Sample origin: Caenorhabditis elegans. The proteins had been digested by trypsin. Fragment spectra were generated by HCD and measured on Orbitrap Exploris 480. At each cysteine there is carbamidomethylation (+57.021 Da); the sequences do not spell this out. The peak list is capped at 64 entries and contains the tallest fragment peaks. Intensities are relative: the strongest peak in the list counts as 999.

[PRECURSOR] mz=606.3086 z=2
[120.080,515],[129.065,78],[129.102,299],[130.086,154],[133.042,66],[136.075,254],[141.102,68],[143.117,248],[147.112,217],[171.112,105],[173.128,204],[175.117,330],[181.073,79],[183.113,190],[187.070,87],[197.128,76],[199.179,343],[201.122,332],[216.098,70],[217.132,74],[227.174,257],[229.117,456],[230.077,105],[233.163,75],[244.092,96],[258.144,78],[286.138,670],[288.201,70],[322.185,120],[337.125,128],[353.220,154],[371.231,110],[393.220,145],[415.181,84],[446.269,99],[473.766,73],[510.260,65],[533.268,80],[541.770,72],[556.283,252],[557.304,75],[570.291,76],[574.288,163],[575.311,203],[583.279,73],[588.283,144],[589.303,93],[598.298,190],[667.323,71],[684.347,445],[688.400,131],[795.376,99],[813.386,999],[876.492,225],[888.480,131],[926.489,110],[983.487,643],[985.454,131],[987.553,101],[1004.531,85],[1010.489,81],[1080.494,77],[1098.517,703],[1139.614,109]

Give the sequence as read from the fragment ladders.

Precursor: m/z 606.3086; charge: 2+; neutral mass: 1210.603 Da.

The y-ion series, read from the C-terminus, with a start of 19.018 (water plus a proton):
y1 175.117: +156.099 = R
y2 322.185: +147.068 = F
y3 393.220: +71.035 = A
y4 556.283: +163.063 = Y
y5 684.347: +128.064 = Q
y6 813.386: +129.039 = E
y8 983.487: +170.101 = tentatively A + V, or G + L/I, order unknown
y9 1098.517: +115.030 = D
The gap from the last y ion to the whole peptide (MH+) is 113.09, which corresponds to L/I

Series: b; read from: N-terminus; start: a proton (1.007):
b2 229.117: +228.110 = tentatively D + L/I, or E + V, or M + P, order unknown
b3 286.138: +57.021 = G

Between the cleavages of b 286.138 and y 813.386, by the precursor mass: 113.09 = L/I

IDGIEQYAFR, calculated mass 1210.598 Da, is the peptide that was matched. Telling L from I takes more than these masses.

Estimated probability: 0.99
Marked peaks: 175.12 is y1; 322.19 is y2; 393.22 is y3; 556.28 is y4; 684.35 is y5; 813.39 is y6; 983.49 is y8; 1098.52 is y9; 229.12 is b2; 286.14 is b3; 667.32 is y5-NH3; 795.38 is y6-H2O; 1080.49 is y9-H2O; 510.26 is b5-H2O; 201.12 is a2; 258.14 is a3; 143.12 is int(GI-CO); 171.11 is int(GI); 415.18 is int(DGIE); 120.08 is immonium F; 136.08 is immonium Y